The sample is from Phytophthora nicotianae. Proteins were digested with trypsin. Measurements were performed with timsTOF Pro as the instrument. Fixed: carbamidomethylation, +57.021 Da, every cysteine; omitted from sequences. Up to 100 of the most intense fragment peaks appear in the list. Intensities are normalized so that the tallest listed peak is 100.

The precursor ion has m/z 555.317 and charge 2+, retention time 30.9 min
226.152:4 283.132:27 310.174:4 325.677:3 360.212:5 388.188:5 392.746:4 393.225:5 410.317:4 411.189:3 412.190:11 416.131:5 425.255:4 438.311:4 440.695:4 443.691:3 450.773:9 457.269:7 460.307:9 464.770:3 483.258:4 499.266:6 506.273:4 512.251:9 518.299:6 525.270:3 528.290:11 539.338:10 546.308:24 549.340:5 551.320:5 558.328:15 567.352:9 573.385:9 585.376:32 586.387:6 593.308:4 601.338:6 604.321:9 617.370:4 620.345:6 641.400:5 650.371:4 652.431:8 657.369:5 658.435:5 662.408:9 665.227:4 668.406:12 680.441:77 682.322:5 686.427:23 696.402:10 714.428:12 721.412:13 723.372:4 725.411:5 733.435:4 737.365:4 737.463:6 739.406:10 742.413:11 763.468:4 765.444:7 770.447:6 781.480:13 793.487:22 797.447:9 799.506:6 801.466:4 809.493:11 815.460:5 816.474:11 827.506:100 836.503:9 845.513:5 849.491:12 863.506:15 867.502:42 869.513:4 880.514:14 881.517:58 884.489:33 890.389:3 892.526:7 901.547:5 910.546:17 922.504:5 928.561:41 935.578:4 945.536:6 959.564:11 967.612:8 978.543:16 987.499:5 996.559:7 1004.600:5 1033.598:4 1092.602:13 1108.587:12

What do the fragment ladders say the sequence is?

A precursor at m/z 555.317 with charge 2+ means a neutral mass of 1108.619 Da.

The y series goes from the C-terminus, and its starting value is water plus a proton (19.018):
y2 283.132: +264.114 = possibly T + Y
y? 739.406: +456.274 = residues not identified by this step
y? 867.502: +128.096 = K
y? 996.559: +129.057 = E
MH+ minus the last y ion: 113.07 = L/I

b ions in order from the N-terminus, measured from a proton (1.007):
b? 567.352: +566.345 = residues not identified by this step
b? 680.441: +113.089 = L/I
b? 827.506: +147.065 = F
b? 928.561: +101.055 = T
Going from the last b ion to the whole peptide (MH+ minus water): 163.06 = Y

Joining the ladders at b 567.352 and y 739.406: 196.12 = possibly P + V

These steps get as far as LEK[gap 196.12]LFTY, leaving the gaps open. L = Leu or Ile.

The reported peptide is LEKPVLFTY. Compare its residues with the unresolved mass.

196.12 = PV (calculated 196.121)
Peptide mass: 1108.617 Da (calculated).

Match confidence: 99%
Ions assigned: {"283.132": "y2", "412.190": "y3-H2O", "425.255": "y7-H2O 2+", "438.311": "int(KPVL)", "464.770": "b8 2+", "525.270": "y4-H2O", "546.308": "p-H2O 2+", "549.340": "b5-H2O", "558.328": "int(PVLFT)", "567.352": "b5", "680.441": "b6", "739.406": "y6", "809.493": "b7-H2O", "827.506": "b7", "849.491": "y7-H2O", "867.502": "y7", "910.546": "b8-H2O", "928.561": "b8", "978.543": "y8-H2O", "996.559": "y8"}